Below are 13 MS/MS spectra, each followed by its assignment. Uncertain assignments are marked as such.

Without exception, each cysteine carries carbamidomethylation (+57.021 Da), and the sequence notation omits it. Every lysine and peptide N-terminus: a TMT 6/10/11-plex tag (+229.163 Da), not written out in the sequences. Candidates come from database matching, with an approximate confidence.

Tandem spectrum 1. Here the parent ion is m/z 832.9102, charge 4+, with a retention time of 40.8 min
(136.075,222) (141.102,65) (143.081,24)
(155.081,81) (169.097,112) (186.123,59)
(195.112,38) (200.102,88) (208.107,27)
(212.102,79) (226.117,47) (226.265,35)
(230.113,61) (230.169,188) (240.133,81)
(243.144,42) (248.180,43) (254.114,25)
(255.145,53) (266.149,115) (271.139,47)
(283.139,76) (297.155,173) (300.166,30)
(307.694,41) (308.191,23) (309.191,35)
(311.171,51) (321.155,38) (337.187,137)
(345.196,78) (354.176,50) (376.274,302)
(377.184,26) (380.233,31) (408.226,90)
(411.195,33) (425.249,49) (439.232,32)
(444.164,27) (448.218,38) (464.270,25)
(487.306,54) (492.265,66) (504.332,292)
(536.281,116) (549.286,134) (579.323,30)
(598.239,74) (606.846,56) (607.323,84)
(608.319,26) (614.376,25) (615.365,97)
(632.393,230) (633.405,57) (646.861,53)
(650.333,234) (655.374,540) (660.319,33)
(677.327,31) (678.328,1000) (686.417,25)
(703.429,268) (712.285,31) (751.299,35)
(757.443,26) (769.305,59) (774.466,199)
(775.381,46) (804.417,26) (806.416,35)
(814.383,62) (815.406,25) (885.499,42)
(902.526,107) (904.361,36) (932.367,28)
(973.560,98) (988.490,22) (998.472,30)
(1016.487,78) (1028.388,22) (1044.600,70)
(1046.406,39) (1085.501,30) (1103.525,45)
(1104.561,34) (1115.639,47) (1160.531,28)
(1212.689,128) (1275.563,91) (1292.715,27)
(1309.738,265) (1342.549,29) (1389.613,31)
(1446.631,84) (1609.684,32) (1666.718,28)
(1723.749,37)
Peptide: DFGEPGPSSGN(deam)GGGYGGPAQPPAAAQAAQQK
Confidence: secure, 98%
Calculated mass: 3327.6162 Da
Mass error: -1.4 ppm
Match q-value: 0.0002
Matched peaks: imm Y 136.075, int. PA-CO 141.102, int. AA 143.081, int. PG 155.081, int. PA 169.097, int. PP 195.112, int. AQ 200.102, int. GGP 212.102, int. QP 226.117, intact tag 230.169, int. PAA 240.133, int. PPA 266.149, int. AAQ 271.139, int. GGPA 283.139, int. PAQ 297.155, int. PAAA 311.171, int. PPAA 337.187, b(1) 345.196, int. GPAQ 354.176, y(1) 376.274, int. PPAAA 408.226, int. PAAAQ 439.232, a(2) 464.270, y(2)-NH3 487.306, b(2) 492.265, y(2) 504.332, int. PPAAAQ 536.281, b(3) 549.286, y(10)++ 606.846, y(3)-NH3 615.365, y(3) 632.393, y(11)-NH3++ 646.861, a(4) 650.333, y(11)++ 655.374, b(4)-H2O 660.319, b(4) 678.328, y(4) 703.429, y(5)-NH3 757.443, y(5) 774.466, b(5) 775.381, b(6)-H2O 814.383, y(6)-NH3 885.499, y(6) 902.526, y(7) 973.560, a(8) 988.490, b(8)-H2O 998.472, b(8) 1016.487, y(8) 1044.600, b(9)-H2O 1085.501, b(9) 1103.525, y(9) 1115.639, b(10) 1160.531, y(10) 1212.689, b(11) 1275.563, y(11)-NH3 1292.715, y(11) 1309.738, b(13) 1389.613, b(14) 1446.631, b(15) 1609.684, b(16) 1666.718, b(17) 1723.749

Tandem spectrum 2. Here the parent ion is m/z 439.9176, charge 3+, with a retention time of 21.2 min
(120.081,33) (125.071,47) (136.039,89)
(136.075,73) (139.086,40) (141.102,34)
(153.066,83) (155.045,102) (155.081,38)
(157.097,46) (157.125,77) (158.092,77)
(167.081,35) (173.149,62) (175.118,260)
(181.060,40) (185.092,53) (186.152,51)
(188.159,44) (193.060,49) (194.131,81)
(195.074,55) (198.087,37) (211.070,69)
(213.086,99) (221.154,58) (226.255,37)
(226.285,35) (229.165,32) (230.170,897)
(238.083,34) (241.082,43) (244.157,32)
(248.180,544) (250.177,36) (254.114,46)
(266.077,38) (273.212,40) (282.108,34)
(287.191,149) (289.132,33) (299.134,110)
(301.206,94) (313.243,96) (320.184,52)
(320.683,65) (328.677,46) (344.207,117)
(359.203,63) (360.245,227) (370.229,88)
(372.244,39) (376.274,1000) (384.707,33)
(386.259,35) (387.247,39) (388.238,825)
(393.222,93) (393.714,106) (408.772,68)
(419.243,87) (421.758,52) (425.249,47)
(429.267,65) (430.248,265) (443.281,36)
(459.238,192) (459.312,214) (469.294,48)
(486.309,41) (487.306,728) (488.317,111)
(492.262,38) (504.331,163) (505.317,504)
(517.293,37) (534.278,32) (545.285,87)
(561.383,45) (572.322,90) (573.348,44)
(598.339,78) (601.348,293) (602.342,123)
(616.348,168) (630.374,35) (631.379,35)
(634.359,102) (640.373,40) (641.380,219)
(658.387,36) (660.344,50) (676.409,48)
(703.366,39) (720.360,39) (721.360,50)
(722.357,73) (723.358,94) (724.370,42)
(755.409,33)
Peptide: no confident match

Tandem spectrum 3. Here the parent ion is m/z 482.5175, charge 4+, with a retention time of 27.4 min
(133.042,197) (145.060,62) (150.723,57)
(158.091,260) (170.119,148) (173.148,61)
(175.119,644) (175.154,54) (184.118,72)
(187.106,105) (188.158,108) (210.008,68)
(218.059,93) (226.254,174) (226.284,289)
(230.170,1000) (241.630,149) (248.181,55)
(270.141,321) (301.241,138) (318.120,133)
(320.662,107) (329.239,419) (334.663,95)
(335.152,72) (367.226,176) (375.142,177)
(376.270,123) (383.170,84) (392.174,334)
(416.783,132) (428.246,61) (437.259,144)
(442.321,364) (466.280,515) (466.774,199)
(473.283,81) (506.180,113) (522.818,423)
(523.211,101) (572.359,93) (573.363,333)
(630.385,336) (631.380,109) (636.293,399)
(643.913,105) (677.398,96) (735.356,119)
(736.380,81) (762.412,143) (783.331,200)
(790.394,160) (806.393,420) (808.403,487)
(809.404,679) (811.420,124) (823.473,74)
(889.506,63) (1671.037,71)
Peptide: HDGEDVLGNKVER as its M+1 isotope
Confidence: secure, 99%
Calculated mass: 1925.0372 Da
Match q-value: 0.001
Matched peaks: y(1)-NH3 158.091, y(1) 175.119, b(1)++ 184.118, intact tag 230.170, b(2)++ 241.630, b(3)++ 270.141, b(4)++ 334.663, b(1) 367.226, b(5)-H2O++ 383.170, b(5)++ 392.174, y(6)++ 466.280, y(7)++ 522.818, y(8)++ 572.359, b(10)++ 762.412

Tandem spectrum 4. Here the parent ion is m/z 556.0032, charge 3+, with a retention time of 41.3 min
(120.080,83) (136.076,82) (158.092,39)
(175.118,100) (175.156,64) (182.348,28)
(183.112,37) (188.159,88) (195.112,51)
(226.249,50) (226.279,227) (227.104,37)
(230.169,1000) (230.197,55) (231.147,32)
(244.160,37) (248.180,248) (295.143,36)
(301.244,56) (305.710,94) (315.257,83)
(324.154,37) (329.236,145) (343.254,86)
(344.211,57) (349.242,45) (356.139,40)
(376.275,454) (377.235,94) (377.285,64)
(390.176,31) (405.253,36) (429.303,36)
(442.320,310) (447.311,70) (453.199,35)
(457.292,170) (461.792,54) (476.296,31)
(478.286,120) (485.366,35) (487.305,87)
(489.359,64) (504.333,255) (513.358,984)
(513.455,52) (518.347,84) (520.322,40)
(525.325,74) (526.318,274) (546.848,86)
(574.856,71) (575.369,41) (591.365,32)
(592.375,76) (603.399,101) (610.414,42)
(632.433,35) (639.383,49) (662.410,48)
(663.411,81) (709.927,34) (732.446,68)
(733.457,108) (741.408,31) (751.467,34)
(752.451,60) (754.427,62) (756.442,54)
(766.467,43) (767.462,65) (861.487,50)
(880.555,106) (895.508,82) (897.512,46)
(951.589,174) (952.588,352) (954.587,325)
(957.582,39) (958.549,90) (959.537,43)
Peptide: VLAPPPEEVQK as its M+1 isotope
Confidence: secure, 99%
Calculated mass: 1663.9915 Da
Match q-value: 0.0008
Matched peaks: intact tag 230.169, y(2)-NH3++ 244.160, a(1) 301.244, int. PPE 324.154, b(1) 329.236, y(1) 376.275, b(2) 442.320, int. PPEE 453.199, a(3) 485.366, y(2)-NH3 487.305, y(2) 504.333, b(3) 513.358, y(3) 603.399, b(4) 610.414, y(4) 732.446, y(5) 861.487, y(6) 958.549

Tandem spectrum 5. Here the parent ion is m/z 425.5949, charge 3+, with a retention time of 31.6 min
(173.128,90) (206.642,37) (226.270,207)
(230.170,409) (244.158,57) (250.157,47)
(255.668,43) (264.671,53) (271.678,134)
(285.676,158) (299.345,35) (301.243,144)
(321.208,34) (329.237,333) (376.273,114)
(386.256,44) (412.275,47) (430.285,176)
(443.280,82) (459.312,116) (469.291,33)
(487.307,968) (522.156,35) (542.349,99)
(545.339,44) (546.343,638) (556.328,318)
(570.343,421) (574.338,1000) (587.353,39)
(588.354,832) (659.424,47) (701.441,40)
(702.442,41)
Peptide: VTGSLET(-h2o)K
Confidence: probable, 85%
Other contenders: VTGSLE(-h2o)TK (outside chance, 5%)
Calculated mass: 1273.7647 Da
Mass error: -1.5 ppm
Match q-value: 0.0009
Matched peaks, assuming the first: intact tag 230.170, y(3)-H2O++ 285.676, a(1) 301.243, b(1) 329.237, y(1) 376.273, b(2)-H2O 412.275, b(2) 430.285, y(2) 459.312, b(3)-H2O 469.291, b(3) 487.307, a(4) 546.343, b(4)-H2O 556.328, y(3)-H2O 570.343, b(4) 574.338, y(3) 588.354, y(4) 701.441

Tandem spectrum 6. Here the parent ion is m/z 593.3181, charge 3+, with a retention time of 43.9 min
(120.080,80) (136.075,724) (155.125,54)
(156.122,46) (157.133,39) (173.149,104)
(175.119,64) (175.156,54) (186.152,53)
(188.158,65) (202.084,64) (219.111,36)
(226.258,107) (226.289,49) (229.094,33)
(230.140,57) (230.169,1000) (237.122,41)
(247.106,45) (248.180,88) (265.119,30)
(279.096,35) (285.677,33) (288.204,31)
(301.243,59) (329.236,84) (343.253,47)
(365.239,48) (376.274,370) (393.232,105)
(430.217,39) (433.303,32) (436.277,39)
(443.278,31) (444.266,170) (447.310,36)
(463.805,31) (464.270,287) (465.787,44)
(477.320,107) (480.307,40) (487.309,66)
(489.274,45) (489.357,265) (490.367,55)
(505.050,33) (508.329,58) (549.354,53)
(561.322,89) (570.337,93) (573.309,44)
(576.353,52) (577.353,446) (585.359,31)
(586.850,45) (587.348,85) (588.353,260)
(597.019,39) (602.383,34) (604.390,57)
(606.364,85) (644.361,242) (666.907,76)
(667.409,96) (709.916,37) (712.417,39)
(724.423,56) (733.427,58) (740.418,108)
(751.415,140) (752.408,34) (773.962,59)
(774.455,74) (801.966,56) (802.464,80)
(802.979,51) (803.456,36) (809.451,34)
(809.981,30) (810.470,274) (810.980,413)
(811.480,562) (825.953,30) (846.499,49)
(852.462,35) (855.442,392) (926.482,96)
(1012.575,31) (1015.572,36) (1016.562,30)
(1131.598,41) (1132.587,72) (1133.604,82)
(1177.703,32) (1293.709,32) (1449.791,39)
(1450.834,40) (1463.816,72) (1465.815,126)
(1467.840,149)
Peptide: YALYDATYE(-h2o)TK
Confidence: favoured, 70%
Other contenders: YALYDATYET(-h2o)K (outside chance, 10%); YALYDAT(-h2o)YETK (outside chance, 5%)
Matched peaks, assuming the first: imm Y 136.075, intact tag 230.169, y(3)-H2O++ 285.677, a(1) 365.239, y(1) 376.274, b(1) 393.232, a(2) 436.277, b(2) 464.270, y(2) 477.320, a(3) 549.354, y(3)-H2O 570.337, b(3) 577.353, y(3) 588.353, a(4) 712.417, b(4) 740.418, y(4) 751.415, y(5) 852.462, b(5) 855.442, b(6) 926.482

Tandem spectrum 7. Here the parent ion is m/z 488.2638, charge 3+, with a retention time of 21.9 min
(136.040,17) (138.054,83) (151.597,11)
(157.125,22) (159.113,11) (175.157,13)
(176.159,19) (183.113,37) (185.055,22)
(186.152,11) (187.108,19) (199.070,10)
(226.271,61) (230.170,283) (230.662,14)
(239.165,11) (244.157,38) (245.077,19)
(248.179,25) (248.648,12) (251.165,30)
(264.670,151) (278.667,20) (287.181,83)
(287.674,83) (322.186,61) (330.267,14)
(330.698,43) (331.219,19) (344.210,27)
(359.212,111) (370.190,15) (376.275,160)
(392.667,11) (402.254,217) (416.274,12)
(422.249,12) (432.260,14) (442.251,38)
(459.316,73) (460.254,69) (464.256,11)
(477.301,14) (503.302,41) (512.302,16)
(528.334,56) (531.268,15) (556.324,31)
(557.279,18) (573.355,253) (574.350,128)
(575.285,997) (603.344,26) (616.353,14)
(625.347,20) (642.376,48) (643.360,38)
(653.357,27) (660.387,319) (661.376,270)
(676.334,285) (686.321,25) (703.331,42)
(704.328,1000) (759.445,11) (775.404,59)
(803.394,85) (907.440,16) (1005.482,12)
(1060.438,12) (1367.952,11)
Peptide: ETDEVSNT(-h2o)K
Confidence: probable, 90%
Calculated mass: 1461.7717 Da
Mass error: -1.4 ppm
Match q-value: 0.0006
Matched peaks: int. VS-CO 159.113, int. VS 187.108, intact tag 230.170, int. DE 245.077, y(3)-NH3++ 278.667, y(3)++ 287.181, y(4)-NH3++ 322.186, y(4)++ 330.698, a(1) 331.219, b(1) 359.212, y(1) 376.275, a(2) 432.260, b(2)-H2O 442.251, y(2) 459.316, b(2) 460.254, y(3)-NH3 556.324, b(3)-H2O 557.279, y(3) 573.355, b(3) 575.285, y(4)-H2O 642.376, y(4)-NH3 643.360, y(4) 660.387, a(4) 676.334, b(4)-H2O 686.321, b(4) 704.328, y(5) 759.445, a(5) 775.404, b(5) 803.394

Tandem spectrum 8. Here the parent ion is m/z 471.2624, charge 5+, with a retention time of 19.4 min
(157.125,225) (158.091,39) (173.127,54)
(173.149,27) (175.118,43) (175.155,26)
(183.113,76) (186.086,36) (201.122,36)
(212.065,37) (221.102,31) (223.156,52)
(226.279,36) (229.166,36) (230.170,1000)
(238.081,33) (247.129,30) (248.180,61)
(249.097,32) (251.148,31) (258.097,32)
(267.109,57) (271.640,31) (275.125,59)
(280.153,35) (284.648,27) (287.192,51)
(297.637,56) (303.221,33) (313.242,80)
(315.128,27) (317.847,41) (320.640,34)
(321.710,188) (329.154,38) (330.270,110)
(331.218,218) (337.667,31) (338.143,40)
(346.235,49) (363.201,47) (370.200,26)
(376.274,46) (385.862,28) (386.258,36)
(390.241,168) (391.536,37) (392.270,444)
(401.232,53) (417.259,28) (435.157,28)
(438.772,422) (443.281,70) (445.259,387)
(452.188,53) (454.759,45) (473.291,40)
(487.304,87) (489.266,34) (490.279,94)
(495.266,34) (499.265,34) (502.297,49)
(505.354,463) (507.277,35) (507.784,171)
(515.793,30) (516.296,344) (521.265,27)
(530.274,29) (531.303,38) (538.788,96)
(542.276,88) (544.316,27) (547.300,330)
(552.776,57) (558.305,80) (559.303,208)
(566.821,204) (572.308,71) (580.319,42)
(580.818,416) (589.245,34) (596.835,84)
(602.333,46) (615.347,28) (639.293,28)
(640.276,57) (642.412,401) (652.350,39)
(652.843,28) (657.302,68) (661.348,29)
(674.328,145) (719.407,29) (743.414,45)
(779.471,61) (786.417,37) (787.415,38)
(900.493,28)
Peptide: not identified

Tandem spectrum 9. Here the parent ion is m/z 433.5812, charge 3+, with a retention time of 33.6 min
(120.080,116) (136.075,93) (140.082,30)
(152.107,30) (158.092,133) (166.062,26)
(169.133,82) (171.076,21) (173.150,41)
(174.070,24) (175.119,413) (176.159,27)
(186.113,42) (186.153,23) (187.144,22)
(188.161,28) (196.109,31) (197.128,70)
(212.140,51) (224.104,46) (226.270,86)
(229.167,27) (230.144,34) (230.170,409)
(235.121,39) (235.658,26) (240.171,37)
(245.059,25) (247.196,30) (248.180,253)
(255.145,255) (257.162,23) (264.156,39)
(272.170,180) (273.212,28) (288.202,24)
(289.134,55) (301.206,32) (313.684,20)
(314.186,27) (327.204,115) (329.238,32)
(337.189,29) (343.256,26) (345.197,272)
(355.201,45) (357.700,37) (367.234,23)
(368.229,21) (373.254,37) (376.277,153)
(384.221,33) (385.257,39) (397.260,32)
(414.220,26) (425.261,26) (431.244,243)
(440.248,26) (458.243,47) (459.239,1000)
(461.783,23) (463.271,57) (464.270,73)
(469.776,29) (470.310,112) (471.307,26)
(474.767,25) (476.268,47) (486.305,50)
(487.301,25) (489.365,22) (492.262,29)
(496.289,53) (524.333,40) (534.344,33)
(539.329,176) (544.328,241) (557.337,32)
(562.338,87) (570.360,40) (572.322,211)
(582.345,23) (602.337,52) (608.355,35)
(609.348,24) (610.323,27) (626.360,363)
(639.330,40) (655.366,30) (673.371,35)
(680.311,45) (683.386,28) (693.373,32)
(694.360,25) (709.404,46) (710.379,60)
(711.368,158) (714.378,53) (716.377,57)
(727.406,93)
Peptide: no confident match

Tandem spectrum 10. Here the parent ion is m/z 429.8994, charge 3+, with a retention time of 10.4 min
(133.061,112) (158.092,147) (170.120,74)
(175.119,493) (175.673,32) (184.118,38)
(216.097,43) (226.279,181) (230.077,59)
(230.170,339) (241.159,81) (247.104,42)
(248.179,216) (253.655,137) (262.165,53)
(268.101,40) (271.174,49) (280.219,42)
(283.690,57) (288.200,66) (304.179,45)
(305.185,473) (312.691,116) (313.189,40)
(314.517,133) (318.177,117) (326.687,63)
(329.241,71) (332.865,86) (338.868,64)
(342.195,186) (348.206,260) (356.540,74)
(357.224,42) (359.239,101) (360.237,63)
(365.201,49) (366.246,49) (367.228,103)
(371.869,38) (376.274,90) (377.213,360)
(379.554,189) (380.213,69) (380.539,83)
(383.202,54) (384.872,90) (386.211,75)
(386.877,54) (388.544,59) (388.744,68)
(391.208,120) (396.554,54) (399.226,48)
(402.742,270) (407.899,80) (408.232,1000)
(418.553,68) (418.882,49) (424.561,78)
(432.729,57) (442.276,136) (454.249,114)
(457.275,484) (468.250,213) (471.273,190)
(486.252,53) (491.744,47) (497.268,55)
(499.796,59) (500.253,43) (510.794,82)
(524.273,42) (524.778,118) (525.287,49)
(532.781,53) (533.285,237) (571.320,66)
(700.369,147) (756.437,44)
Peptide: HREEM(ox)ALR as its M+1 isotope
Confidence: secure, 99%
Calculated mass: 1285.6764 Da
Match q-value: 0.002
Matched peaks: y(1)-NH3 158.092, y(1) 175.119, b(1)++ 184.118, intact tag 230.170, b(2)-NH3++ 253.655, b(2)++ 262.165, y(2)-NH3 271.174, y(2) 288.200, b(3)-NH3++ 318.177, b(3)++ 326.687, y(3) 359.239, b(1) 367.228, b(4)++ 391.208, parent-CH4SO+++ 408.232, y(4)-CH4SO 442.276, b(6)-NH3++ 491.744, b(6)++ 500.253, y(5)-CH4SO 571.320

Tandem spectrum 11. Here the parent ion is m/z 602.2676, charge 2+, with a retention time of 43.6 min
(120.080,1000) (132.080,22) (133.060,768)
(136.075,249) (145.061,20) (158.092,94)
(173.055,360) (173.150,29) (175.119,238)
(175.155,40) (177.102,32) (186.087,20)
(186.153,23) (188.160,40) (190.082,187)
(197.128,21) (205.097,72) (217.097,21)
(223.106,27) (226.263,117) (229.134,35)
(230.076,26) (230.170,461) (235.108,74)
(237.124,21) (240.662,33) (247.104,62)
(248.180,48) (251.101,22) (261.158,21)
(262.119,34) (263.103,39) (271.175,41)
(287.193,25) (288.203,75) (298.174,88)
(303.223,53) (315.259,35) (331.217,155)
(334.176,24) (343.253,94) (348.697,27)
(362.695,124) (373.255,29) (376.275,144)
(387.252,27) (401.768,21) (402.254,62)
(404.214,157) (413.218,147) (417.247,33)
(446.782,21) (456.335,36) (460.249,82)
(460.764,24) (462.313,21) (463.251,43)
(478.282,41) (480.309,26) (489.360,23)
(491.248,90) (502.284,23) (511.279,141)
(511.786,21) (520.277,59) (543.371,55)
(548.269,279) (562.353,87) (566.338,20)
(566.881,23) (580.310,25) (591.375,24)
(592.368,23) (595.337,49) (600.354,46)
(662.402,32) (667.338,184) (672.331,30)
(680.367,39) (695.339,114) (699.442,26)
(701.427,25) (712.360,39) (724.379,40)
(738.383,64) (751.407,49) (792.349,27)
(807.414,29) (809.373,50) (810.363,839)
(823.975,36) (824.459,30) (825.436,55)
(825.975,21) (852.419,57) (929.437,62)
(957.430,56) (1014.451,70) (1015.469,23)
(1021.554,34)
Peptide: TCGFDFGGN
Confidence: secure, 99%
Calculated mass: 1202.5229 Da
Mass error: -1.9 ppm
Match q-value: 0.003
Matched peaks: imm F 120.080, y(1) 133.060, y(2)-NH3 173.055, int. GF-CO 177.102, y(2) 190.082, int. GF 205.097, y(3)-NH3 230.076, intact tag 230.170, int. FD-CO 235.108, y(3) 247.104, int. FGG 262.119, int. FD 263.103, a(1) 303.223, b(1) 331.217, a(2) 463.251, b(2) 491.248, a(3) 520.277, b(3) 548.269, a(4) 667.338, b(4) 695.339, b(5)-H2O 792.349, b(5) 810.363, a(6) 929.437, b(6) 957.430, b(7) 1014.451

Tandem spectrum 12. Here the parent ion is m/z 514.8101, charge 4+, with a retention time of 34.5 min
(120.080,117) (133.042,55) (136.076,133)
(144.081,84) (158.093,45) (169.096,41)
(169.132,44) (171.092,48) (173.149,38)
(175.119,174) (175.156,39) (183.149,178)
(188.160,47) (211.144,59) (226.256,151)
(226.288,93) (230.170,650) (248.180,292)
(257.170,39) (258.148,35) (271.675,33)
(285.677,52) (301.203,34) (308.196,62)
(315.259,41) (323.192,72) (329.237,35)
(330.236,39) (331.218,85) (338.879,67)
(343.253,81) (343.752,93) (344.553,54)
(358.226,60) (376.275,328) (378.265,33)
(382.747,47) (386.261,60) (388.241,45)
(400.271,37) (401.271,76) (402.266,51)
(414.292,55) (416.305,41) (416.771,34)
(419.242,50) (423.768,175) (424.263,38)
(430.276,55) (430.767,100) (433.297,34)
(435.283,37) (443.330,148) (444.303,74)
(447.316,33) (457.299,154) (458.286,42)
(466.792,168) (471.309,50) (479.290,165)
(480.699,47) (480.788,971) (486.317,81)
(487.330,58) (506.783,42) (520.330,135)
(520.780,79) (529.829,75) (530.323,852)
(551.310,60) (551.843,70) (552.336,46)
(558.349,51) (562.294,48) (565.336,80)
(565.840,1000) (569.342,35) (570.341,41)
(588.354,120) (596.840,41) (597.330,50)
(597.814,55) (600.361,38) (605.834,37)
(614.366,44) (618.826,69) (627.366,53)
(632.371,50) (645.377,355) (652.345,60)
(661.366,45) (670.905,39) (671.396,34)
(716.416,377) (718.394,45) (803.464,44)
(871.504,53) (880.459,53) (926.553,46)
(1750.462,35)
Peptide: KVCNVAPIAGET(-h2o)K
Confidence: favoured, 70%
Other contenders: KVCNVAPIAGE(-h2o)TK (outside chance, 20%)
Matched peaks, assuming the first: imm C(cam) 133.042, int. AP 169.096, int. PI-CO 183.149, int. PI 211.144, intact tag 230.170, y(3)-H2O++ 285.677, y(4)++ 323.192, b(2)++ 343.752, y(1) 376.275, b(3)++ 423.768, b(4)++ 480.788, b(5)++ 530.323, b(6)++ 565.840, y(3)-H2O 570.341, y(3) 588.354, y(10)-H2O++ 596.840, b(7)++ 614.366, y(4)-H2O 627.366, y(4) 645.377, b(8)++ 670.905, y(5) 716.416, y(7) 926.553

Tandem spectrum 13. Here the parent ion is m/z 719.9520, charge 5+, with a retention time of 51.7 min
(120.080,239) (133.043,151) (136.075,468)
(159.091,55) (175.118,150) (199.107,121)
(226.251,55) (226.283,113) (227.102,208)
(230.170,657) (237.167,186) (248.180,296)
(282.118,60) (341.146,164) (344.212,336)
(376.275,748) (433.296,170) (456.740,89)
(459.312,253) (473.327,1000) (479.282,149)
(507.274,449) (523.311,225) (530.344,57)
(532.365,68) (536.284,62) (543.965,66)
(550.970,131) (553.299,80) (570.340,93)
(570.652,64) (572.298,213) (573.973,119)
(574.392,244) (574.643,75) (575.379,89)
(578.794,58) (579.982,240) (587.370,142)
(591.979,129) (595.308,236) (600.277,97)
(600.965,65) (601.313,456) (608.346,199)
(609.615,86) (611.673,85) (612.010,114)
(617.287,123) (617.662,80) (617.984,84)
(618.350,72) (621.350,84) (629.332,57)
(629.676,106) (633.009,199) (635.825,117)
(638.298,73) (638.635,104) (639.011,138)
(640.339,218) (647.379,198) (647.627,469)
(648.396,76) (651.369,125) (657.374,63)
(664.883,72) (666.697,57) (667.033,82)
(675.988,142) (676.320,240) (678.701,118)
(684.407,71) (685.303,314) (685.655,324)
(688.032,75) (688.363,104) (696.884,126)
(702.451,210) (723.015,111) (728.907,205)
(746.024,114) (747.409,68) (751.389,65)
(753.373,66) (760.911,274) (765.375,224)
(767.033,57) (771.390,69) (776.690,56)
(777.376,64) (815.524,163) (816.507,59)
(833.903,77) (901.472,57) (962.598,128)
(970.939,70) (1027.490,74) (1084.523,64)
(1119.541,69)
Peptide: NARPEDLMNMQHCNLLCLPENYQM(ox)K as its M+2 isotope
Confidence: secure, 98%
Calculated mass: 3592.7123 Da
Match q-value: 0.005
Matched peaks: imm C(cam) 133.043, imm Y 136.075, intact tag 230.170, int. PEN 341.146, b(1) 344.212, y(1) 376.275, b(6)++ 456.740, y(2)-CH4SO 459.312, y(2) 523.311, y(3)-CH4SO 587.370, b(13)+++ 609.615, b(9)++ 635.825, b(14)+++ 647.627, y(3) 651.369, b(16)+++ 723.015, b(11)++ 765.375, b(12)++ 833.903, b(14)++ 970.939, b(15)++ 1027.490

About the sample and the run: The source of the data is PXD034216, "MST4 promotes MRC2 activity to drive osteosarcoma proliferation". Species sampled: Homo sapiens. Sample details: strain: SaOS-2; material: osteosarcoma cells; tmt mix: MST4 overexpression and empty vector control, three replicates each. Cleaved with trypsin. Precursors were fragmented using HCD; instrument: Orbitrap Fusion.